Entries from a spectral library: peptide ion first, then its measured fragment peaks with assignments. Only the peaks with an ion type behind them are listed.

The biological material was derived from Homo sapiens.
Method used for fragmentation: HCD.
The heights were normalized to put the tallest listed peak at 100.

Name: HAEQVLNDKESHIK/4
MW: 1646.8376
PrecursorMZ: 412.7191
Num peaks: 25
110.072 34 Imm-H
129.103 37 y1-18
130.087 15 y1-17
147.114 34 y1
209.105 62 b2
230.080 5 internal ND
260.199 18 y2
320.138 29 b3-18
338.147 18 b3
361.869 10 y9^3
371.220 10 y6^2
428.733 17 y7^2
466.208 100 b4
477.244 30 y8-17^2
484.294 13 y4
485.755 53 y8^2
537.285 9 a5
542.298 82 y9^2
548.249 24 b5-17
565.278 41 b5
591.832 13 y10^2
595.327 11 y5-18
613.335 23 y5
741.428 15 y6
856.457 18 y7
Probability correct: 99%

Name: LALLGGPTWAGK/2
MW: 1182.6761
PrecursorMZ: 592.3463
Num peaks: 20
129.103 7 y1-18
130.086 4 y1-17
147.113 6 y1
157.134 18 a2
185.129 56 b2
187.108 7 y2-17
199.181 17 internal LL-28
204.135 6 y2
227.176 8 internal LL
275.172 7 y3
284.197 4 internal LLG
298.213 43 b3
355.235 3 internal ALLG
461.252 8 y4
659.354 9 y6
716.376 18 y7
773.396 100 y8
886.479 38 y9
999.564 15 y10
1070.602 3 y11
Probability correct: 99%

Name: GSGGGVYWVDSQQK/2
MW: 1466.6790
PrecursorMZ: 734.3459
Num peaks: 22
129.102 13 y1-18
136.075 19 Imm-Y
214.118 6 internal GGV
259.103 4 b4
275.171 7 y2
298.113 12 b5-18
316.122 4 b5
322.154 4 internal YW-28
350.147 12 internal YW
387.196 26 a6
397.182 34 b6-18
403.227 5 y3
415.191 15 b6
490.262 27 y4
560.245 12 b7-18
605.289 45 y5
704.354 56 y6
764.338 4 b8
890.433 75 y7
1053.496 100 y8
1152.559 5 y9
1209.585 12 y10
Probability correct: 99%